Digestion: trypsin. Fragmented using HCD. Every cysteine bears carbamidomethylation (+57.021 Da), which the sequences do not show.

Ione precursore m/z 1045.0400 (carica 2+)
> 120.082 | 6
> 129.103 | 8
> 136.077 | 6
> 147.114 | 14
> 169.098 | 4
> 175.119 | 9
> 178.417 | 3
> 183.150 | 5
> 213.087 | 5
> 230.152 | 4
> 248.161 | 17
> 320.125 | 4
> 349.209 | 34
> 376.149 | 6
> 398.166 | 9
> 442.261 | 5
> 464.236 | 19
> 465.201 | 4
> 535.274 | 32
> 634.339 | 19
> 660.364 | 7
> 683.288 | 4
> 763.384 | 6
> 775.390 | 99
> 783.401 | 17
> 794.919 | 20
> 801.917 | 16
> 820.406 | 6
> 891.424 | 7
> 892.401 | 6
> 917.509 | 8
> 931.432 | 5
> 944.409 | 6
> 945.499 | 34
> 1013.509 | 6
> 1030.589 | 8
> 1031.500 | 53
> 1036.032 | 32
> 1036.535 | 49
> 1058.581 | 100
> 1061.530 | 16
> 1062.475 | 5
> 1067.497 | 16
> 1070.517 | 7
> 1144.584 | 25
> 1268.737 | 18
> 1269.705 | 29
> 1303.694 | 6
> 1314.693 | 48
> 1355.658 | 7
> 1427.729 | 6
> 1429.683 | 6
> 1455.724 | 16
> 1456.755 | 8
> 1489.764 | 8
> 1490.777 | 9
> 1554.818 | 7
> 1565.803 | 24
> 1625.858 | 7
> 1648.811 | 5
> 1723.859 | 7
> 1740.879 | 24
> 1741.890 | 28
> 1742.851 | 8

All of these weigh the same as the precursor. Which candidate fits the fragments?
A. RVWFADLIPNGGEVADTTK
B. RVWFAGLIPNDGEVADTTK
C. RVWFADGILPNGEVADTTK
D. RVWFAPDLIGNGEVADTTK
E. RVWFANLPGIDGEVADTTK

Pick C, RVWFADGILPNGEVADTTK. Match counts for b and y ions: 16 for A, 14 for B, 20 for C, 14 for D and 14 for E.

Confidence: 99%
Fragment assignments: 147.114 (y1), 248.161 (y2), 349.209 (y3), 464.236 (y4), 535.274 (y5), 634.339 (y6), 763.384 (y7), 820.406 (y8), 1031.500 (y10), 1144.584 (y11), 1314.693 (y13), 442.261 (b3), 660.364 (b5), 775.390 (b6), 945.499 (b8), 1058.581 (b9), 1455.724 (b13), 1554.818 (b14), 1625.858 (b15), 1740.879 (b16), 129.103 (y1-H2O), 230.152 (y2-H2O), 1723.859 (b16-NH3), 1030.589 (a9), 1036.032 (p-H2O 2+), 1036.535 (p-NH3 2+), 398.166 (PNGE internal), 120.082 (imm F), 1741.890 (b16 isotope)